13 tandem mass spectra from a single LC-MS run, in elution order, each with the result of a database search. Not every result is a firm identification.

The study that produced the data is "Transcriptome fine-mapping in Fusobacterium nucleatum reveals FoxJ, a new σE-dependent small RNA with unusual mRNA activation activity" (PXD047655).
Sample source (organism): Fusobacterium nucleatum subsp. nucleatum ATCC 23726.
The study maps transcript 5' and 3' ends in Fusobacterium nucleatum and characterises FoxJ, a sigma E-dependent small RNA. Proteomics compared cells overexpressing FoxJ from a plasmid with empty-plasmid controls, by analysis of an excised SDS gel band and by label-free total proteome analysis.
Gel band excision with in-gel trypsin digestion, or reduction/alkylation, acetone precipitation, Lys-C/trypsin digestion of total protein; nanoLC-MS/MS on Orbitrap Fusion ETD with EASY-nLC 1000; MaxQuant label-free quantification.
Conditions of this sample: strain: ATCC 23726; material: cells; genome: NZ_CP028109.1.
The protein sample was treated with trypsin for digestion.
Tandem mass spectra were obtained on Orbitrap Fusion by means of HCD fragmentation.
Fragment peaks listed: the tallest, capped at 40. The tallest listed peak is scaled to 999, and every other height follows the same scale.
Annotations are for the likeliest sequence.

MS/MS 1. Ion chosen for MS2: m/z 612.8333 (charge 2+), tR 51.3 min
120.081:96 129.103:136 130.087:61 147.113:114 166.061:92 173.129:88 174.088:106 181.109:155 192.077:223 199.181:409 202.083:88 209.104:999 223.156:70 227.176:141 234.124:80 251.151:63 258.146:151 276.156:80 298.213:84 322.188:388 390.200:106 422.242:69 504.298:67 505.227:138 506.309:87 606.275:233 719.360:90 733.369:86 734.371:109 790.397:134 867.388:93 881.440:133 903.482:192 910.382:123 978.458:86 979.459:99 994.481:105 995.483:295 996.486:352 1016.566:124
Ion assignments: 129.103 is y1-H2O; 130.087 is y1-NH3; 147.113 is y1; 181.109 is a2; 199.181 is internal-IL-CO; 209.104 is b2; 223.156 is internal-HI-CO; 227.176 is internal-IL; 251.151 is internal-HI; 258.146 is y2-H2O; 276.156 is y2; 298.213 is internal-ILA; 322.188 is b3; 390.200 is y3; 505.227 is y4; 506.309 is b5; 606.275 is y5; 719.360 is y6; 790.397 is y7; 903.482 is y8; 1016.566 is y9
Peptide: AHILAITN(+0.98)NEK
Est. probability: 0.90
Also possible: AHILAITNN(+0.98)EK, 0.05
Formula: C53H89N15O18 | Theoretical neutral mass: 1223.6510 Da | Intensity explained: 62% | Protein: Pyruvate kinase (pyk, D5RFQ4)

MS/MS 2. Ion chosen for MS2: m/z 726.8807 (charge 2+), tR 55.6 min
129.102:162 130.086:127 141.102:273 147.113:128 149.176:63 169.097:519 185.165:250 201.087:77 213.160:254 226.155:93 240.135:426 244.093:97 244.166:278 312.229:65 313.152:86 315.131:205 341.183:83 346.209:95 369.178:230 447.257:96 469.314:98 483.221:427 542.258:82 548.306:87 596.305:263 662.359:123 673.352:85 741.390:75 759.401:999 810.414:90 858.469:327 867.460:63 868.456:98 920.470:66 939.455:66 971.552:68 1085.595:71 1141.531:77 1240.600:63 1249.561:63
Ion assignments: 129.102 is y1-H2O; 130.086 is y1-NH3; 147.113 is y1; 185.165 is a2; 213.160 is b2; 312.229 is b3; 673.352 is y7; 810.414 is y8; 939.455 is y9; 1141.531 is y11; 1240.600 is y12
Peptide: VIVAMEHTSN(-17.03)GAIK
Est. probability: 0.35
Also possible: other, 0.65

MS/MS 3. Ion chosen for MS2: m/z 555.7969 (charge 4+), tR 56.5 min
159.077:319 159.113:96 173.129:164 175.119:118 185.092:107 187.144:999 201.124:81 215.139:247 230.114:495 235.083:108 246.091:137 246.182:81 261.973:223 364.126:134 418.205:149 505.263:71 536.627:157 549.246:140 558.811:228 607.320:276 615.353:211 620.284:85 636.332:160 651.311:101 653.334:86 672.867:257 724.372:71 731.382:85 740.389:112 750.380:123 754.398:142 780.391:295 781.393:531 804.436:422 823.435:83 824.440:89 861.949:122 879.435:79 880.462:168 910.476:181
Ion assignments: 187.144 is a2; 215.139 is b2; 536.627 is y14+++; 607.320 is y16+++; 636.332 is y17+++; 750.380 is b7; 804.436 is y14++; 861.949 is y15++; 910.476 is y16++
Peptide: TIVSPDHRPQMATVRPGVMK
Est. probability: 0.75
Also possible: other, 0.25

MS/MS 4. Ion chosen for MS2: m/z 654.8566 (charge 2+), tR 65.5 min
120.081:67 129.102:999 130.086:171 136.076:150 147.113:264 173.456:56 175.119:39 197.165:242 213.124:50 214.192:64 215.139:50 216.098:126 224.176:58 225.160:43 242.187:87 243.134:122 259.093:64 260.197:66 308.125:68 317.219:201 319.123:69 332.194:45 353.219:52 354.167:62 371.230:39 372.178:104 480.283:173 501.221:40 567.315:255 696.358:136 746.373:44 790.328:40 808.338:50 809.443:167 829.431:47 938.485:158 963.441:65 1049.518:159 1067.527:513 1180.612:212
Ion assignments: 129.102 is y1-H2O; 130.086 is y1-NH3; 136.076 is immonium Y; 147.113 is y1; 214.192 is a2; 215.139 is internal-IE-CO; 224.176 is b2-H2O; 225.160 is b2-NH3; 242.187 is b2; 243.134 is internal-IE; 259.093 is internal-EE; 260.197 is y2; 308.125 is internal-SYG; 317.219 is y3; 353.219 is b3-H2O; 354.167 is internal-IEE-H2O; 371.230 is b3; 372.178 is internal-IEE; 480.283 is y4; 501.221 is internal-EELE; 567.315 is y5; 696.358 is y6; 809.443 is y7; 829.431 is b7; 938.485 is y8; 1049.518 is b9; 1067.527 is y9; 1180.612 is y10
Peptide: KIEELESYGIK
Est. probability: 0.99
Also possible: n/a
Formula: C59H97N13O20 | Theoretical neutral mass: 1307.6973 Da | Intensity explained: 84% | Protein: Lysine--tRNA ligase (lysS, Q8RG52)

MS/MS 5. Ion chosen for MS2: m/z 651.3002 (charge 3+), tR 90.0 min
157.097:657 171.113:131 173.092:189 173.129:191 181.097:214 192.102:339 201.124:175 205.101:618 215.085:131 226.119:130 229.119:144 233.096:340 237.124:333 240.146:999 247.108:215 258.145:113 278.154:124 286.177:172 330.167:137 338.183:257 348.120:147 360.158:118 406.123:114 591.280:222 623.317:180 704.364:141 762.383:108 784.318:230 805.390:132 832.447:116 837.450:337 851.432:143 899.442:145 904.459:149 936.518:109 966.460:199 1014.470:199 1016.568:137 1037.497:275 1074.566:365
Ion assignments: 205.101 is a2; 215.085 is b2-H2O; 233.096 is b2; 762.383 is y6; 899.442 is y7; 1014.470 is y8
Peptide: TMMTVEMIDHNVEC(+57.02)IK picked at isotope +1
Est. probability: 0.85
Also possible: other, 0.15
Formula: C80H135N21O27S4 | Theoretical neutral mass: 1949.8719 Da | Intensity explained: 17% | Protein: Tyrosine--tRNA ligase (tyrS, Q8RH57)

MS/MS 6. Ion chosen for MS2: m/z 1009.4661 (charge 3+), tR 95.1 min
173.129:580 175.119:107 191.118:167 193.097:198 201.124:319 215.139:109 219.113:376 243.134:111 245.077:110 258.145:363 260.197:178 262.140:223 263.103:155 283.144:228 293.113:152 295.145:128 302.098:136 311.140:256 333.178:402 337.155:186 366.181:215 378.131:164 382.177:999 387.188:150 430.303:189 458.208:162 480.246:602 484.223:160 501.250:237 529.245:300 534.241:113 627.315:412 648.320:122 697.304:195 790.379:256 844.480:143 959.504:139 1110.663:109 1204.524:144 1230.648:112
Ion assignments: 173.129 is a2; 201.124 is b2; 258.145 is b3; 260.197 is y2; 302.098 is internal-EN(+0.98)G; 430.303 is y4; 844.480 is y8; 959.504 is y9
Peptide: SIGYYEN(+0.98)GNLEYEENYKDGELDGLIK
Est. probability: 0.40
Also possible: SIGYYENGN(+0.98)LEYEENYKDGELDGLIK, 0.10; SIGYYENGNLEYEEN(+0.98)YKDGELDGLIK, 0.10; other, 0.40

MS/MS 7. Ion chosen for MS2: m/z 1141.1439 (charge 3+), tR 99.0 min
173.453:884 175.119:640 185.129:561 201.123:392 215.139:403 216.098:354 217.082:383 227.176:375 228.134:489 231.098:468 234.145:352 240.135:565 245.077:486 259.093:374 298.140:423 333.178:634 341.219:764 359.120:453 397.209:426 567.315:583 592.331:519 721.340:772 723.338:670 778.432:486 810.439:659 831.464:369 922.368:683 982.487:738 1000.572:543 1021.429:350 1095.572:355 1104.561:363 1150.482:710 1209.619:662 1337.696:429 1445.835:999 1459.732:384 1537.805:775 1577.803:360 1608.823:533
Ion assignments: 333.178 is y3; 922.368 is b8; 1021.429 is y9; 1150.482 is y10
Peptide: FGSEEEKDENEDELTEEFIEVDESEEKGE picked at isotope +1
Est. probability: 0.55
Also possible: other, 0.45

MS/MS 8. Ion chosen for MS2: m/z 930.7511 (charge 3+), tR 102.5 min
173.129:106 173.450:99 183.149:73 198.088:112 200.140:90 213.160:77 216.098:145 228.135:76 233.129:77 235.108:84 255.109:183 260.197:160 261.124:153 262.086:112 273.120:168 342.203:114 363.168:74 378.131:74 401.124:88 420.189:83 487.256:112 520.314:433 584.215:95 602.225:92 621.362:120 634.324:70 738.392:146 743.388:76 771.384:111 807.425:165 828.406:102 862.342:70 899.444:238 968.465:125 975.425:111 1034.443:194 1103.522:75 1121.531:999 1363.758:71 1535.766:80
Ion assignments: 260.197 is y2
Peptide: SGHETEAGSFEFC(+57.02)NEVLYENLN(+0.98)IK picked at isotope +2
Est. probability: 0.20
Also possible: ESFAGYVMNKTTFDNWQFTQGYR, 0.15; SGHETEAGSFEFC(+57.02)N(+0.98)EVLYENLNIK picked at isotope +2, 0.15; SGHETEAGSFEFC(+57.02)NEVLYEN(+0.98)LNIK picked at isotope +2, 0.10; other, 0.40

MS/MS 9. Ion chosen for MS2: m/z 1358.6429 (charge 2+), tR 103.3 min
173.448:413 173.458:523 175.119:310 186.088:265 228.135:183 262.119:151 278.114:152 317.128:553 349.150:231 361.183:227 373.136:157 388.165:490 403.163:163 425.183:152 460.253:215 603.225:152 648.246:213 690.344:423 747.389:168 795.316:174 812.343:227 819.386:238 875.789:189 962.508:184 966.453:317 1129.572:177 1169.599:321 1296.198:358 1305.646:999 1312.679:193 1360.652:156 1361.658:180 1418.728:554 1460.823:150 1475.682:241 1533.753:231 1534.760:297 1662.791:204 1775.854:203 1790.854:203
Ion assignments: 175.119 is y1; 186.088 is internal-AN; 262.119 is internal-NF; 278.114 is internal-YN; 317.128 is b3; 349.150 is internal-NAY; 361.183 is y3; 373.136 is internal-QED; 388.165 is b4; 425.183 is internal-YNF; 460.253 is y4; 648.246 is b6-NH3; 690.344 is y6; 795.316 is b7-NH3; 812.343 is b7; 819.386 is y7; 966.453 is y8; 1305.646 is y11; 1418.728 is y12; 1533.753 is y13; 1534.760 is y13 iso1; 1662.791 is y14; 1790.854 is y15
Peptide: MANAYNFIQEDLPNKFETEVGER picked at isotope +1
Est. probability: 0.99
Also possible: n/a
Formula: C119H179N31O40S | Theoretical neutral mass: 2714.2646 Da | Intensity explained: 64% | Protein: ABC transporter, ATP-binding protein (lmrA, D5RAK7)

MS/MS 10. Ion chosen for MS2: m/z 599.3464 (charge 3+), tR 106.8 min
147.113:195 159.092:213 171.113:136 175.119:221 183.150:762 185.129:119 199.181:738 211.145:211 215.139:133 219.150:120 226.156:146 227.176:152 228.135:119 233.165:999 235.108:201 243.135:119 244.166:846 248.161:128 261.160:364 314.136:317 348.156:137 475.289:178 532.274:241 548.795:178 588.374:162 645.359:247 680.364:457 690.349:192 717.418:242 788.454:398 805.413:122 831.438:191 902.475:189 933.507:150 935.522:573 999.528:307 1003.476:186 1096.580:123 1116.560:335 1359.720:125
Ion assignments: 147.113 is y1; 199.181 is a2; 226.156 is y2-H2O; 227.176 is b2; 244.166 is y2; 314.136 is internal-PTD; 680.364 is y12++; 805.413 is y7; 933.507 is y8; 1359.720 is y12
Peptide: IIPIPTDIKN(+0.98)DFALPK
Est. probability: 0.85
Also possible: other, 0.15
Formula: C85H138N18O24 | Theoretical neutral mass: 1795.0131 Da | Intensity explained: 30% | Protein: Aminotransferase (aspC, D5RCE4)

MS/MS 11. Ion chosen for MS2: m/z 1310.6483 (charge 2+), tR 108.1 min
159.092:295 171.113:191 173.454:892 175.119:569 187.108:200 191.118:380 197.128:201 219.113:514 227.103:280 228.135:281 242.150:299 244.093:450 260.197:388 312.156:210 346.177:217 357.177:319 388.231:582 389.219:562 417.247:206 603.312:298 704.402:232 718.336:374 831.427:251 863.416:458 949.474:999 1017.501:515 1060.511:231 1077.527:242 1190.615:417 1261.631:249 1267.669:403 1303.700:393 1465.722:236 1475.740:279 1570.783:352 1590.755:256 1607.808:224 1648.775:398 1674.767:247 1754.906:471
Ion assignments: 191.118 is a2; 219.113 is b2; 260.197 is y2; 389.219 is b4; 1475.740 is y13; 1590.755 is y14
Peptide: AFIGINGINEN(+0.98)GYSTHDIEEALIK picked at isotope +1
Est. probability: 0.55
Also possible: other, 0.45

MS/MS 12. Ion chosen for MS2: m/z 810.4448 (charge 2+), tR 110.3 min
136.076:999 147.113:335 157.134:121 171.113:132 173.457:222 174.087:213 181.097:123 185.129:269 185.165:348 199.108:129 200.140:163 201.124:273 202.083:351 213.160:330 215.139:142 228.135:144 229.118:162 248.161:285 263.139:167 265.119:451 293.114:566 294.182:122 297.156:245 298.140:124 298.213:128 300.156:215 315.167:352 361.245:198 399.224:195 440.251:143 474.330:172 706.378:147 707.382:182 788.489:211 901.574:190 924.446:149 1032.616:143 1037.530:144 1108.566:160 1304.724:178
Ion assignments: 147.113 is y1; 174.087 is a2; 202.083 is b2; 248.161 is y2; 297.156 is b3-H2O; 298.140 is b3-NH3; 315.167 is b3; 361.245 is y3; 474.330 is y4; 788.489 is y7; 901.574 is y8; 1032.616 is y9; 1304.724 is y12
Peptide: NSLGNTMINSLLLTK picked at isotope +1
Est. probability: 0.99
Also possible: n/a
Formula: C69H123N19O23S | Theoretical neutral mass: 1617.8760 Da | Intensity explained: 32% | Protein: Glutamate mutase epsilon subunit (glmE, Q8RHY5)

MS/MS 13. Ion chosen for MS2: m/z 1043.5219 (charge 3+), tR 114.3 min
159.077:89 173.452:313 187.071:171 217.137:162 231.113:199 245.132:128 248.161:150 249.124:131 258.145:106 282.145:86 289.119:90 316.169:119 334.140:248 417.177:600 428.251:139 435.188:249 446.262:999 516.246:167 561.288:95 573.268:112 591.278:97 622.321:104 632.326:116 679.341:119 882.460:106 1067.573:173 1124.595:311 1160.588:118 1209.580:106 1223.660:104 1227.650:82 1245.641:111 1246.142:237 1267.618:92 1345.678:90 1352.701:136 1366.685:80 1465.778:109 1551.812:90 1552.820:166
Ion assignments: none
Peptide: unassigned